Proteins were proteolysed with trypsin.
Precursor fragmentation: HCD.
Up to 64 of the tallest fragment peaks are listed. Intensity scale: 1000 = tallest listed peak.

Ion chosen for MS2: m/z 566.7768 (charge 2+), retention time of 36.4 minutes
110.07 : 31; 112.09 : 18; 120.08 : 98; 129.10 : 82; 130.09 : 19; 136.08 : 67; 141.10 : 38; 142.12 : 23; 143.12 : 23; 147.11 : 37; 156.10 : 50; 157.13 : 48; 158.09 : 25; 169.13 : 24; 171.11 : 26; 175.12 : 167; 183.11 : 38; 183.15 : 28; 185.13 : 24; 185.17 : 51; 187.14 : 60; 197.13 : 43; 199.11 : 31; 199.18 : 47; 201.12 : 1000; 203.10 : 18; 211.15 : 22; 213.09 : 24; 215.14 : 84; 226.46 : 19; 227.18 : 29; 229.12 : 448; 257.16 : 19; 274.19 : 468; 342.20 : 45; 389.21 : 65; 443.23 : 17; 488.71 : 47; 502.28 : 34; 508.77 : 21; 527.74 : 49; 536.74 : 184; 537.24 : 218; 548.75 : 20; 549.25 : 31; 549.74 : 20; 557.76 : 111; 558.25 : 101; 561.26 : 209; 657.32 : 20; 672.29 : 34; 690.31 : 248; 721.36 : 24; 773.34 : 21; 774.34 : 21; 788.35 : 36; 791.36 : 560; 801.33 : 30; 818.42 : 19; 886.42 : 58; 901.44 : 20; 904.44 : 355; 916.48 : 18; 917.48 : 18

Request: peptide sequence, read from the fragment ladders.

Given a precursor m/z of 566.7768 and a charge of 2+, the neutral mass equals 1131.539 Da.

In the y series, reading runs from the C-terminus and begins at water plus a proton (19.018):
y1 175.12: +156.10 = R
y2 274.19: +99.07 = V
y3 389.21: +115.02 = D
y5 561.26: +172.05 = a gap consistent with D + G
y6 690.31: +129.05 = E
y7 791.36: +101.05 = T
y8 904.44: +113.08 = L/I
Taking the last y ion from MH+ leaves 228.11 = a gap consistent with D + L/I, or E + V, or M + P

The b ladder begins at 1.007 (a proton) and is read from the N-terminus:
b2 229.12: +228.11 = a gap consistent with D + L/I, or E + V, or M + P
b3 342.20: +113.08 = L/I

Partial sequence: {228.11}LTE{172.05}DVR. I and L are not distinguished.

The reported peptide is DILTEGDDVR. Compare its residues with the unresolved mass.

DI weighs 228.111, for the gap of 228.11.
GD weighs 172.048, for the gap of 172.05.
Its calculated mass is 1131.541 Da, and the precursor gives 1131.539.

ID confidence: 99%
Peaks accounted for: 201.12 = a2, 791.36 = y7, 274.19 = y2, 229.12 = b2, 904.44 = y8, 690.31 = y6, 561.26 = y5, 175.12 = y1, 215.14 = int(LT), 389.21 = y3, 187.14 = int(LT-CO), 886.42 = y8-H2O, 199.18 = int(IL-CO), 342.20 = b3, 197.13 = int(LT-H2O), 672.29 = y6-H2O, 227.18 = int(IL), 158.09 = y1-NH3, 773.34 = y7-H2O, 257.16 = y2-NH3, 112.09 = immonium R-NH3